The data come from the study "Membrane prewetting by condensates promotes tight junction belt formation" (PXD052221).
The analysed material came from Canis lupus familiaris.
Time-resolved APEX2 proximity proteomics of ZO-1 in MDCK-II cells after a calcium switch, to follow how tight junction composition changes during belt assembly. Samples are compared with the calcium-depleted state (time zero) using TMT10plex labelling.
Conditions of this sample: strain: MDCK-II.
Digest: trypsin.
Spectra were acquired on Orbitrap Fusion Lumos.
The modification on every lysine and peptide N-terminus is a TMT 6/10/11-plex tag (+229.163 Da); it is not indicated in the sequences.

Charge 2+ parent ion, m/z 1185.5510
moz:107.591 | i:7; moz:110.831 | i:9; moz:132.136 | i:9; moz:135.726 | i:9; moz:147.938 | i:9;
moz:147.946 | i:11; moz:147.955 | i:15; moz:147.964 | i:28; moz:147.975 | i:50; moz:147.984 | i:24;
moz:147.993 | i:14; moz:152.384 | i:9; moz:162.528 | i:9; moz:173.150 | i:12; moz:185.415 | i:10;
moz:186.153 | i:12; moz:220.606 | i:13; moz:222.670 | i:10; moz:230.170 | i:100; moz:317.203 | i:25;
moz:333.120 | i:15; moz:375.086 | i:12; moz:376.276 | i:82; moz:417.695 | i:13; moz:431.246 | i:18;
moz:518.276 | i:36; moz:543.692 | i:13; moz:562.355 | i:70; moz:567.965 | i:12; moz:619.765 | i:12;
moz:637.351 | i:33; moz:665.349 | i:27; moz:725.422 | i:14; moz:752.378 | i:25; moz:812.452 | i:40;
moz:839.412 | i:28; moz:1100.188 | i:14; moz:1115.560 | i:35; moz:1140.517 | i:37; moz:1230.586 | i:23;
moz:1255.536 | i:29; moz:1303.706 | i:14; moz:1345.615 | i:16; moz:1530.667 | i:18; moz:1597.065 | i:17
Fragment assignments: whole tag (230.170), b1 (317.203), y1 (376.276), b2 (431.246), b3 (518.276), y2 (562.355), a4 (637.351), b4 (665.349), y3 (725.422), b5 (752.378), y4 (812.452), b6 (839.412), y7 (1115.560), b8 (1140.517), y8 (1230.586), b9 (1255.536), y9 (1345.615)
Assignment: SNSFSSWDDSSESYWK, high, 99%
PTMs: only the fixed ones
Chemical formula: C100[13C]8H150N22[15N]2O36
Theoretical neutral mass: 2369.0854 Da
Matched intensity: 62%
Neutral mass: 2369.087 Da